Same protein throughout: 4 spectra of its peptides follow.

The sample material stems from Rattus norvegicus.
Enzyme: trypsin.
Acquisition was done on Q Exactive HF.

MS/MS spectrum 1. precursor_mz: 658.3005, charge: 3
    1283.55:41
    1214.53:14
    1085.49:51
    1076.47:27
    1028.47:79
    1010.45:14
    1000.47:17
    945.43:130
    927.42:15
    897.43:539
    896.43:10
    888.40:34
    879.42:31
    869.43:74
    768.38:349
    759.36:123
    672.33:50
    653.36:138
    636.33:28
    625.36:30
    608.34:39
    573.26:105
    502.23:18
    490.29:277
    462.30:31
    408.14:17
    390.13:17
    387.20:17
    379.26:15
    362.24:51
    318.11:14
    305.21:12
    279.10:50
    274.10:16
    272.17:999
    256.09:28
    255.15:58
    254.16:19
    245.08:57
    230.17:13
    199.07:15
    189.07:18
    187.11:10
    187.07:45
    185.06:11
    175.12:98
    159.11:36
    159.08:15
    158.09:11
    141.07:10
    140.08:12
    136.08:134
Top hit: [+304.2071]-GQYDEMGESVADDPR - near certain
Identified fragments:
* 136.08 = Imm-Y
* 158.09 = y1-NH3
* 159.08 = internal GE-CO
* 159.11 = internal SV-CO
* 175.12 = y1
* 187.07 = internal GE
* 187.11 = internal SV
* 189.07 = internal MG
* 245.08 = internal DE
* 254.16 = y2-H2O
* 255.15 = y2-NH3
* 256.09 = internal GES-H2O
* 272.17 = y2
* 274.10 = internal GES
* 279.10 = internal YD
* 305.21 = cleaved tag
* 318.11 = internal EMG
* 362.24 = b1
* 387.20 = y3
* 390.13 = internal YDE-H2O
* 408.14 = internal YDE
* 462.30 = a2
* 490.29 = b2
* 502.23 = y4
* 573.26 = y5
* 625.36 = a3
* 636.33 = b3-NH3
* 653.36 = b3
* 672.33 = y6
* 759.36 = y7
* 768.38 = b4
* 869.43 = a5
* 879.42 = b5-H2O
* 888.40 = y8
* 897.43 = b5
* 927.42 = y9-H2O
* 945.43 = y9
* 1000.47 = a6
* 1010.45 = b6-H2O
* 1028.47 = b6
* 1076.47 = y10
* 1085.49 = b7
* 1214.53 = b8
* 1283.55 = b9-H2O

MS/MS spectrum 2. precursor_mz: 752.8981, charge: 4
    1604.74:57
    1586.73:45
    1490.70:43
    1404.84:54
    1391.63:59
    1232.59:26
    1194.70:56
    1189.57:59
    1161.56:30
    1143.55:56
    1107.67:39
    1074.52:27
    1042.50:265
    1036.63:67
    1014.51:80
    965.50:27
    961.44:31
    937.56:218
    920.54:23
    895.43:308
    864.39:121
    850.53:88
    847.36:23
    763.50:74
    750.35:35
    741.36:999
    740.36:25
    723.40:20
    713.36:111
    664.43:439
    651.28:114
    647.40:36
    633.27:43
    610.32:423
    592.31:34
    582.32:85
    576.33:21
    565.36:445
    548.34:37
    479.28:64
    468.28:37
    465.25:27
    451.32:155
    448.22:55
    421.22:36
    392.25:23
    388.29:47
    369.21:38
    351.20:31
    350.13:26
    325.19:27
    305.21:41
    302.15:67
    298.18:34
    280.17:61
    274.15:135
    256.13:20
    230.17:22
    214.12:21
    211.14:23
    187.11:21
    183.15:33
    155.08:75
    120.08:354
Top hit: [+304.2071]-SSMMPGFFSDVNPLSAVSSVVNK[+304.2071] - near certain
Identified fragments:
* 120.08 = Imm-F
* 155.08 = internal PG
* 183.15 = internal PL-CO
* 187.11 = internal VS
* 211.14 = internal PL
* 214.12 = internal VN
* 280.17 = internal PLS-H2O
* 298.18 = internal PLS
* 302.15 = internal PGF
* 305.21 = cleaved tag
* 325.19 = internal NPL
* 350.13 = internal FSD
* 369.21 = internal PLSA
* 392.25 = b1
* 451.32 = y1
* 468.28 = internal PLSAV
* 479.28 = b2
* 548.34 = y2-NH3
* 565.36 = y2
* 582.32 = a3
* 592.31 = b3-H2O
* 610.32 = b3
* 647.40 = y3-NH3
* 651.28 = internal PGFFSD
* 664.43 = y3
* 713.36 = a4
* 741.36 = b4
* 763.50 = y4
* 850.53 = y5
* 895.43 = b6
* 920.54 = y6-NH3
* 937.56 = y6
* 1014.51 = a7
* 1036.63 = y7
* 1042.50 = b7
* 1107.67 = y8
* 1189.57 = b8
* 1194.70 = y9
* 1391.63 = b10
* 1404.84 = y11
* 1490.70 = b11
* 1586.73 = b12-H2O
* 1604.74 = b12

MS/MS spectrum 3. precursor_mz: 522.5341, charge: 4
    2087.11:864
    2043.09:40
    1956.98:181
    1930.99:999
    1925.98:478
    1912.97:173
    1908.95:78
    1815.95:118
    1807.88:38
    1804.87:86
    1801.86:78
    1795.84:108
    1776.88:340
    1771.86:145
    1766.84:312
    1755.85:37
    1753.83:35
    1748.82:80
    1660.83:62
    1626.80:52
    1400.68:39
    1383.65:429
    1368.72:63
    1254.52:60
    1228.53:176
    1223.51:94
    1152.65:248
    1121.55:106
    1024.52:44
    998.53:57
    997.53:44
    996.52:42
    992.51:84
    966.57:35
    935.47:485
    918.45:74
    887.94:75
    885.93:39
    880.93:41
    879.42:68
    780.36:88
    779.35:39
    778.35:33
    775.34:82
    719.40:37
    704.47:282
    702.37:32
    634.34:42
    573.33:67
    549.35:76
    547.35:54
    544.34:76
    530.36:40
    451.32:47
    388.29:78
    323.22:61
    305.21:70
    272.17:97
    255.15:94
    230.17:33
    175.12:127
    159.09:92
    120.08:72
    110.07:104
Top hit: [+304.2071]-REETDWFDK[+304.2071]PR - near certain
Identified fragments:
* 120.08 = Imm-F
* 159.09 = Imm-W
* 175.12 = y1
* 255.15 = y2-NH3
* 272.17 = y2
* 305.21 = cleaved tag
* 573.33 = b2-NH3
* 634.34 = y7^2
* 702.37 = b3-NH3
* 704.47 = y3
* 719.40 = b3
* 918.45 = b5-NH3
* 935.47 = b5
* 966.57 = y5
* 1121.55 = b6
* 1152.65 = y6
* 1368.72 = y8
* 1383.65 = b8
* 1626.80 = y10
* 1815.95 = b9
* 2087.11 = precursor

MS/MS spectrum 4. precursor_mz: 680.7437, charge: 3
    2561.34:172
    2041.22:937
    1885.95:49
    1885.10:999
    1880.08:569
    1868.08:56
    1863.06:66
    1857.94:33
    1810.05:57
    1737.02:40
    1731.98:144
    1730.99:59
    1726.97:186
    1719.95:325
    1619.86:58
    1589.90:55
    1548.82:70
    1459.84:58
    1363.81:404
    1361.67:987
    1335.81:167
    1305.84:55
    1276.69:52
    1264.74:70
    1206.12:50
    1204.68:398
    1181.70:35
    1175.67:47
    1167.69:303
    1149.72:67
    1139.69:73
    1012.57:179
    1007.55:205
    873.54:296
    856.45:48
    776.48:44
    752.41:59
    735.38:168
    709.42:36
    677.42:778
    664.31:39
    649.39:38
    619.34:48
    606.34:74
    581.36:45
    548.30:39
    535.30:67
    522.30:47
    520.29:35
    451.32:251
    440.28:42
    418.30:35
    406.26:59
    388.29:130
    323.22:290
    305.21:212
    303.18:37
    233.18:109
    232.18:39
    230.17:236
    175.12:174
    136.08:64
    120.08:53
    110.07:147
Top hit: [+304.2071]-TEAEK[+304.2071]PVPEK[+304.2071] - near certain
Identified fragments:
* 305.21 = cleaved tag
* 406.26 = b1
* 451.32 = y1
* 535.30 = b2
* 606.34 = b3
* 677.42 = y3
* 735.38 = b4
* 776.48 = y4
* 873.54 = y5
* 1139.69 = a5
* 1167.69 = b5
* 1264.74 = b6
* 1305.84 = y6
* 1335.81 = a7
* 1363.81 = b7
* 1589.90 = b9

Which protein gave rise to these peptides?
Protein piccolo (Pclo, Q9JKS6).